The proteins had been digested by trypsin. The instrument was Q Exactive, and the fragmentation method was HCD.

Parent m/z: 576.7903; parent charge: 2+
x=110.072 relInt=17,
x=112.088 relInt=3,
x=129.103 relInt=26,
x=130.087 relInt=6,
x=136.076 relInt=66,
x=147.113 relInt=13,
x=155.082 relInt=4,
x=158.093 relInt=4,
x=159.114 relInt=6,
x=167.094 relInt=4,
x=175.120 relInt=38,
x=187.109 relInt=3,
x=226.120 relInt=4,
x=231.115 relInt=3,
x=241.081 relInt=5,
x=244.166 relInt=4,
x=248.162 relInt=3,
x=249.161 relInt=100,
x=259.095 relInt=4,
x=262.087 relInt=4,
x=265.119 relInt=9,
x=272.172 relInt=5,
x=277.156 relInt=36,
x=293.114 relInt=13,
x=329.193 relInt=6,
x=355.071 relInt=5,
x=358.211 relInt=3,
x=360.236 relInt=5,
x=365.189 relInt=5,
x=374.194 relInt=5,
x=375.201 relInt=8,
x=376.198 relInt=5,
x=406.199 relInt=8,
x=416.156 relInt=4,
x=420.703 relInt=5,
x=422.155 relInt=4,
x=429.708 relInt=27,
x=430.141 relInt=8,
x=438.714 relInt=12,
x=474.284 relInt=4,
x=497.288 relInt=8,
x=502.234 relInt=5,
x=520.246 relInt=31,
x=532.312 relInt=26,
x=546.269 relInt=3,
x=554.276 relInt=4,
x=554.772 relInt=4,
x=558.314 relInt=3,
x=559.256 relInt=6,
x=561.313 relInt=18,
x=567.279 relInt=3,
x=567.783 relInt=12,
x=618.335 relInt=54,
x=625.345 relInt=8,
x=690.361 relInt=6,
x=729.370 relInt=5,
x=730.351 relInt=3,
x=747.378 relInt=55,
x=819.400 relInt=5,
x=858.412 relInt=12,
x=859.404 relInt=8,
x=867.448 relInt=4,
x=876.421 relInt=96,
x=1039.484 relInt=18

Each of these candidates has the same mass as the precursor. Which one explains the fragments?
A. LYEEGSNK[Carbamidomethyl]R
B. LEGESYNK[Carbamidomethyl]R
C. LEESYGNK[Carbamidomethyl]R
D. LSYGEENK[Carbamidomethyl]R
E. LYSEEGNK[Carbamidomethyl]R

A. Looking at matched b and y ions, we get 13 for A, 5 for B, 5 for C, 5 for D and 8 for E.

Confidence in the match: strong, 90%
Peak assignments:
Imm-R-NH3	112.088
Imm-Y	136.076
y1-NH3	158.093
y1	175.120
int EE-H2O	241.081
a2	249.161
int EE	259.095
int YE-CO	265.119
b2	277.156
int YE	293.114
y2	360.236
y6-H2O^2+	365.189
y6^2+	374.194
b3	406.199
int YEE	422.155
y7-H2O^2+	429.708
y7^2+	438.714
y3	474.284
y8^2+	520.246
y4	561.313
precursor-H2O^2+	567.783
y5	618.335
y6-H2O	729.370
y6-NH3	730.351
y6	747.378
y7-H2O	858.412
y7	876.421
y8	1039.484